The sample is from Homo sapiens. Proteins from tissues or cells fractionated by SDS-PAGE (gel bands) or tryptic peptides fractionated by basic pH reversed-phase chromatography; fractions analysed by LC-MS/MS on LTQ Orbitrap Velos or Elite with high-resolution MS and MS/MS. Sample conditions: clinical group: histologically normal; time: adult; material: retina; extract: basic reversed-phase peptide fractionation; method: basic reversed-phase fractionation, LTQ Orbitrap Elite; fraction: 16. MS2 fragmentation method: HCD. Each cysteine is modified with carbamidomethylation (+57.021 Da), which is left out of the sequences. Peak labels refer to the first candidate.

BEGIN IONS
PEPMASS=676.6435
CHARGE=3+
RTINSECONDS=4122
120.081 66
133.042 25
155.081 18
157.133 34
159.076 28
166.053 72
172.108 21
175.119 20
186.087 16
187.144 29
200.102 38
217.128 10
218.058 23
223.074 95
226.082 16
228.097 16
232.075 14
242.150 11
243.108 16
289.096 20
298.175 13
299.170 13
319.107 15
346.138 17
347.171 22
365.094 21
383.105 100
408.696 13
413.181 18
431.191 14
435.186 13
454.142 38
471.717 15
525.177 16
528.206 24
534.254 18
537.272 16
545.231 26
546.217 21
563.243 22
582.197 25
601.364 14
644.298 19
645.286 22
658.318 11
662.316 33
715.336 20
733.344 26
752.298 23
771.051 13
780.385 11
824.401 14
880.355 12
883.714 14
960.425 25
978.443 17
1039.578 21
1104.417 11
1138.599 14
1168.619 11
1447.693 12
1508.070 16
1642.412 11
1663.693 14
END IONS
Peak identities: 120.081 immonium F, 133.042 immonium C(cam), 159.076 y2-CH4SO, 166.053 y1, 172.108 a2, 186.087 int(GQ), 200.102 b2, 218.058 int(CG), 223.074 y2, 232.075 int(AC), 242.150 int(LGA), 243.108 int(GQG), 289.096 int(ACG), 299.170 int(LGQ), 319.107 y3-CH4SO, 347.171 b3, 365.094 y3-H2O, 383.105 y3, 431.191 b4-NH3, 435.186 int(AFTD), 454.142 y4, 525.177 y5, 545.231 b5-H2O, 546.217 b5-NH3, 563.243 b5, 582.197 y6, 644.298 b6-H2O, 645.286 b6-NH3, 662.316 b6, 715.336 b7-H2O, 733.344 b7, 752.298 y8, 880.355 y9, 960.425 b10-H2O, 978.443 b10
Peptide call: QAFTDVATGSLGQGLGAACGM[Oxidation]
Conf.: near certain
Modified residues: oxidation on M21 | Formula: C83H134N24O31S2 | Precursor mass error: -0.1 ppm | Matched intensity: 68% | Backbone bonds with an ion: 14 of 20 | Residues the ladder does not order: Q1-A2, T4-D5, T8-S10, L11-G12, G14-L15